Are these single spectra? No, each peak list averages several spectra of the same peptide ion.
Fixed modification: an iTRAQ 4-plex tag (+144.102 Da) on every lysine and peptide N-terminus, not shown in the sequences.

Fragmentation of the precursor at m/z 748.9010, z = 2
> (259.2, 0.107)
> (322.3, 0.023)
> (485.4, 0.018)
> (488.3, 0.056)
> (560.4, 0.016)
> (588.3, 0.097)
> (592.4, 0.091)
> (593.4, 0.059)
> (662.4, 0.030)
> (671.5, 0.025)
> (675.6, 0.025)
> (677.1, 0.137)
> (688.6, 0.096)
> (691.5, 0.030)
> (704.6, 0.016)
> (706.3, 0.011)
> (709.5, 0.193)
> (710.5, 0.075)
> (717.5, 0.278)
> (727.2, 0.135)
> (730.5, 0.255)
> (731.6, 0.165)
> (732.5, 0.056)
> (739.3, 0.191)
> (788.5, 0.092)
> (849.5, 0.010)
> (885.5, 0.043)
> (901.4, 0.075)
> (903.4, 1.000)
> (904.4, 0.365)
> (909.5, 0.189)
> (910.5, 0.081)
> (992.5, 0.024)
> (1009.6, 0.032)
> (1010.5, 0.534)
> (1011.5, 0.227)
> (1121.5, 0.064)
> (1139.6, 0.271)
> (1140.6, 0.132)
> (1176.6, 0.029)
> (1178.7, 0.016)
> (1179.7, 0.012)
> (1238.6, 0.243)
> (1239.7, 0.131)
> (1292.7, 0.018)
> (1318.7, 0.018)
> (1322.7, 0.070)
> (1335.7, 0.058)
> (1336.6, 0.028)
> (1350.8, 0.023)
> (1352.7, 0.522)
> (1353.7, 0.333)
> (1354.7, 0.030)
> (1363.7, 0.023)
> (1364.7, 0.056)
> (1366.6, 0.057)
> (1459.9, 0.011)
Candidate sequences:
* NVETEADKFR	0.99
Mods: only the fixed ones; Matched intensity: 61%; Protein match: ATP synthase subunit b, chloroplastic (atpF, P56759); Protein positions: 87-96; Organism: Arabidopsis thaliana
Peaks accounted for:
y2 322.3
y4 709.5
y6 909.5
y7 1010.5
y8 1139.6
y9 1238.6
b1 259.2
b4 588.3
b5 717.5
b6 788.5
b7 903.4
b9 1322.7
y4-H2O 691.5
y7-H2O 992.5
y8-H2O 1121.5
b7-H2O 885.5
y4 M+1 710.5
b7 M+1 904.4
y6 M+1 910.5
y7 M+1 1011.5
y8 M+1 1140.6
y9 M+1 1239.7

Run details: Taxon: Arabidopsis thaliana. Which fragmentation method? CID. Expect fragment mass errors of up to 0.5 m/z.